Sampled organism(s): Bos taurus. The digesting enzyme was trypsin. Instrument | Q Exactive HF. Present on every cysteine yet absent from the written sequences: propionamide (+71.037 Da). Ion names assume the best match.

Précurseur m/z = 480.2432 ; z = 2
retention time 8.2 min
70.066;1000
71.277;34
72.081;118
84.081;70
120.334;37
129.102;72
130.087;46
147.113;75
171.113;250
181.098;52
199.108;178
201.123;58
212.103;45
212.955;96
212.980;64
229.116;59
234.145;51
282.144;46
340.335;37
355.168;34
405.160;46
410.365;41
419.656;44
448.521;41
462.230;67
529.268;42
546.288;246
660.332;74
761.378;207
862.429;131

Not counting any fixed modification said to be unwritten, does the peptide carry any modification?
No, none to report.

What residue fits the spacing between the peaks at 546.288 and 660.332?
Gap 114.044: asparagine (N), residue mass 114.043.

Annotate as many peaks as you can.
immonium P	70.066
immonium K-17	84.081
y1-18	129.102
y1-17	130.087
y1	147.113
a2	171.113
b2-18	181.098
b2	199.108
internal NP	212.103
y2	234.145
b3-18	282.144
y5	546.288
y6	660.332
y7	761.378
y8	862.429

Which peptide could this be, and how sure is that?
- PTTNPNTSK, probability 99%

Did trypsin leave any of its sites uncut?
Count: 0.

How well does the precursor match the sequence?
Theoretical m/z = 480.2433, thus error = -0.1 ppm.